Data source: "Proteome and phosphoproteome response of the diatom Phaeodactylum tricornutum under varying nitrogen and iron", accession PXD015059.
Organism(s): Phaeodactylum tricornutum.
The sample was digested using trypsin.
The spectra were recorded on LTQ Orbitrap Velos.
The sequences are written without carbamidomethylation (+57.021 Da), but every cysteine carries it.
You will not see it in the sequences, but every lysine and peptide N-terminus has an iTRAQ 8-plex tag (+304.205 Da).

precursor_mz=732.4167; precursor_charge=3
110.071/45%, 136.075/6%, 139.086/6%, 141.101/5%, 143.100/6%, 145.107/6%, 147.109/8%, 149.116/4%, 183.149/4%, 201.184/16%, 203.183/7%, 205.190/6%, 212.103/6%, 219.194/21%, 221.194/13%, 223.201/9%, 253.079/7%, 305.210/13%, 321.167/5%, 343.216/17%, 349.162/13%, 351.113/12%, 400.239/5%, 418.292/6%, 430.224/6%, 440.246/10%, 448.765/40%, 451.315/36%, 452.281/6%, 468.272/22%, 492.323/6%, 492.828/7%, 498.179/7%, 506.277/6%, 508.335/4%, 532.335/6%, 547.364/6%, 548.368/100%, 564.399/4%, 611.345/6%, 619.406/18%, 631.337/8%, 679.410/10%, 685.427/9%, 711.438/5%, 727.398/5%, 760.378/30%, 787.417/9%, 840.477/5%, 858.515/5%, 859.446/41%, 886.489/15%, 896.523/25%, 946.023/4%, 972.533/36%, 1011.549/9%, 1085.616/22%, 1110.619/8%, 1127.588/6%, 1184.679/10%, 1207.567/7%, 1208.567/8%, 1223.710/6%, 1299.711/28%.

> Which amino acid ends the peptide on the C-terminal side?
K, lysine.

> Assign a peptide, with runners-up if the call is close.
1. YYEVILVDPNHPK - confident, 99%

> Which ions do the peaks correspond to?
mz,ion
110.071,H immonium
136.075,Y immonium
212.103,int. PN
305.210,cleaved tag
343.216,y(3)++
349.162,int. PNH
400.239,y(4)++
440.246,y(5)-NH3++
448.765,y(5)++
451.315,y(1)+
468.272,b(1)+
506.277,y(6)++
548.368,y(2)+
631.337,b(2)+
685.427,y(3)+
760.378,b(3)+
859.446,b(4)+
896.523,y(5)+
972.533,b(5)+
1011.549,y(6)+
1085.616,b(6)+
1110.619,y(7)+
1184.679,b(7)+
1223.710,y(8)+
1299.711,b(8)+

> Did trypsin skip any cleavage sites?
No, none.